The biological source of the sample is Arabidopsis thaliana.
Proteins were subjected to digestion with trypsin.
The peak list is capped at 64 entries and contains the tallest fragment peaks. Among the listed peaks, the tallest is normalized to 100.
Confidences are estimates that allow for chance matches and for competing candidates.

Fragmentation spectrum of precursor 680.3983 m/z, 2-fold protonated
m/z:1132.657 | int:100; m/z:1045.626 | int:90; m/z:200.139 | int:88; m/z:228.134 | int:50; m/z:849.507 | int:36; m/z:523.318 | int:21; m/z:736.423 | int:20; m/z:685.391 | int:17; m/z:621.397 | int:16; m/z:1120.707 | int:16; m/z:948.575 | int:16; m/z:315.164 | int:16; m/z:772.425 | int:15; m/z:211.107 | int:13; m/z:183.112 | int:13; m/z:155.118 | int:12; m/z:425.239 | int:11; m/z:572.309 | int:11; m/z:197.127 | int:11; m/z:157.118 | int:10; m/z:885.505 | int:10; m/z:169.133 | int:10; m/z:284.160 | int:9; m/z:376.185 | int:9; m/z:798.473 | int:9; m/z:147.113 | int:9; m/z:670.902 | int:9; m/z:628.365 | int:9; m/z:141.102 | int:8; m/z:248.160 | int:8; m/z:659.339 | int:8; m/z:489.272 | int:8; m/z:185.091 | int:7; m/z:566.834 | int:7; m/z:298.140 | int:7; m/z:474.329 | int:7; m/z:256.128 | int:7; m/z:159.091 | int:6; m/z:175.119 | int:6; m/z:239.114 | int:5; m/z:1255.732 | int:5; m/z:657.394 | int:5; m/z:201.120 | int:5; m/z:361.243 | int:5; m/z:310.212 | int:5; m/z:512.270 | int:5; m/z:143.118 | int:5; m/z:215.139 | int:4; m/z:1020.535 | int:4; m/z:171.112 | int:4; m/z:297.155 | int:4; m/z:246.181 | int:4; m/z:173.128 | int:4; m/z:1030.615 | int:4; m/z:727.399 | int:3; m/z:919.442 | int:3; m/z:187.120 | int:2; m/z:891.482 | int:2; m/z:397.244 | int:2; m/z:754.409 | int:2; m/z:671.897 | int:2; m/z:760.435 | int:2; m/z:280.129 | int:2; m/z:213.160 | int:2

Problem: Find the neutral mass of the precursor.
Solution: It is 1358.782 Da, since (m/z − 1.00728) × 2 gives that value.

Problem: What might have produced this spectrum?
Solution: {"NISPVLDFLITK": "very high, 99%"}

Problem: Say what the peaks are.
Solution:
147.113  y1+
169.133  internal-PV-CO
185.091  internal-SP
197.127  internal-PV
200.139  a2+
211.107  b2-NH3+
213.160  internal-VL
215.139  internal-IT
228.134  b2+
248.160  y2+
284.160  internal-SPV
297.155  b3-H2O+
298.140  b3-NH3+
310.212  internal-PVL
315.164  b3+
361.243  y3+
376.185  internal-LDF
397.244  internal-ISPV
425.239  internal-PVLD
474.329  y4+
489.272  internal-LDFL
523.318  y9++
566.834  y10++
572.309  internal-PVLDF
621.397  y5+
685.391  internal-PVLDFL
736.423  y6+
849.507  y7+
948.575  y8+
1045.626  y9+
1132.657  y10+

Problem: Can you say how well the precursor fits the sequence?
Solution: Against the calculated m/z of 680.3978, the error is +0.8 ppm.

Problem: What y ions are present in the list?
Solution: y1, y2, y3, y4, y5, y6, y7, y8, y9 and y10.

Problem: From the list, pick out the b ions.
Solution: b2 and b3.

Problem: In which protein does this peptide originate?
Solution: Uncharacterized protein F14F8_60 (F14F8_60, Q9LFV8), residues 1328 to 1339 (other genes whose proteins hold it: 1).